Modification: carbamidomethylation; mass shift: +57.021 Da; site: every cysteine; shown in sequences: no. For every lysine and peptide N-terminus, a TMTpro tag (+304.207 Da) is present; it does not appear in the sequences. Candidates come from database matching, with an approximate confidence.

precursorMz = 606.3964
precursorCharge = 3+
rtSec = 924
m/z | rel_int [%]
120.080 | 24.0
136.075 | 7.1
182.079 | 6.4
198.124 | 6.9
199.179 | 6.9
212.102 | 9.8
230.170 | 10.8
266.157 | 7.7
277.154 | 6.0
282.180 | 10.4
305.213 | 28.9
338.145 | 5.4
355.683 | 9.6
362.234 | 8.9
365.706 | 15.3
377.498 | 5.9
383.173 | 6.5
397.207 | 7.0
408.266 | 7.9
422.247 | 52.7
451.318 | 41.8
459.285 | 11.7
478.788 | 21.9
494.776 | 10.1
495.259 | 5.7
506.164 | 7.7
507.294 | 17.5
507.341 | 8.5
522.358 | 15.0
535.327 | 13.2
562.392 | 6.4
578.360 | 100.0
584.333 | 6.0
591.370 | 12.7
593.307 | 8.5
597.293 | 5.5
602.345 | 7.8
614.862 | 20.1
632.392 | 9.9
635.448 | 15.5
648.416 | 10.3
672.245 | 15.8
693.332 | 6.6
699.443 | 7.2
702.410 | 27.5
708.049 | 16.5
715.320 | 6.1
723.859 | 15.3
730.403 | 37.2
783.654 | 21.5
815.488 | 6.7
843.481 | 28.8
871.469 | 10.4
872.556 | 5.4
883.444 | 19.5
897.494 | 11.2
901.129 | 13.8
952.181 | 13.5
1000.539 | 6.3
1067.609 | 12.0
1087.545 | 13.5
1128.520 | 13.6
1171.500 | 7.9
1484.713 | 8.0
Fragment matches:
| m/z | ion |
|---|---|
| 451.318 | y1 +K |
| 522.358 | y2 +A |
| 635.448 | y3 +L |
| 602.345 | b3 +EPA |
| 730.403 | b4 +Q |
| 843.481 | b5 +L |
| 584.333 | b3-H2O |
| 702.410 | a4 |
| 815.488 | a5 |
| 305.213 | tag ion |
ID: EPAQLLLLLAK
Reliability: 0.99
Could also be: none
Modified residues: only the fixed ones
Chemical formula: C73[13C]14H151N15[15N]4O21
Calculated monoisotopic mass: 1816.1683 Da
Precursor error: -0.5 ppm
Matched intensity: 23%
Backbone bonds with an ion: 6 of 10
Protein match: Centrosome-associated protein CEP250 (CEP250, Q9BV73)
Protein's organism: Homo sapiens
Measured neutral mass: 1816.167 Da
Order not shown by the fragments: E1-A3

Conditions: The origin of the sample is Homo sapiens. The digestion used trypsin. Spectra were recorded on Orbitrap Astral using HCD fragmentation.